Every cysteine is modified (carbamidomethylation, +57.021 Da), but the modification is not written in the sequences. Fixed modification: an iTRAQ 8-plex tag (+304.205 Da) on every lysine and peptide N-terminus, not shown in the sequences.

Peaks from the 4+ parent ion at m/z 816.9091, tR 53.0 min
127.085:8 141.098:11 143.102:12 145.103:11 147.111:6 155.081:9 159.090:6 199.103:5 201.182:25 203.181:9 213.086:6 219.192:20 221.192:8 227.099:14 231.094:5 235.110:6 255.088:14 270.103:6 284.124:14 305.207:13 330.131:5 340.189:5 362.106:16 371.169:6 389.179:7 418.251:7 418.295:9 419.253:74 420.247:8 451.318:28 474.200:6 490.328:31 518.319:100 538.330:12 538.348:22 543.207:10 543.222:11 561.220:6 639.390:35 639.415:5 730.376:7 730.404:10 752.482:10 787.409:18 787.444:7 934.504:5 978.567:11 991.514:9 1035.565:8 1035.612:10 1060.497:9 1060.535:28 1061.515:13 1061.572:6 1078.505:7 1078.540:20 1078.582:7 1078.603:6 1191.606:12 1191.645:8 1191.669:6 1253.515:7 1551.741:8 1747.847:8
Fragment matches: 451.32 is y1 +K; 538.35 is y2 +S; 639.39 is y3 +T; 752.48 is y4 +L; 978.57 is y6 +PE; 1035.61 is y7 +G; 419.25 is b1 +N; 518.32 is b2 +V; 1060.54 is b8-NH3; 490.33 is a2; 127.09 is GP-CO internal; 155.08 is GP internal; 213.09 is TE-H2O internal; 231.09 is TE internal; 284.12 is EGP internal
Call: NVPNGFGSIFAMDDVMTEGPELTSK 90%
Modifications: only the fixed ones
Calculated mass: 3263.6304 Da
Precursor error: -7.1 ppm
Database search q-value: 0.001

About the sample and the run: The analysed material came from Arachis hypogaea. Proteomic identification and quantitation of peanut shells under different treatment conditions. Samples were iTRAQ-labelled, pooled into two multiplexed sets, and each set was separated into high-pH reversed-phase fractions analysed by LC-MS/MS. Experimental condition: run type: fraction series; material: shell; extract: high-pH reversed-phase peptide fraction; itraq channels: mixed treatment conditions. The sample was digested using trypsin. The instrument was TripleTOF 5600.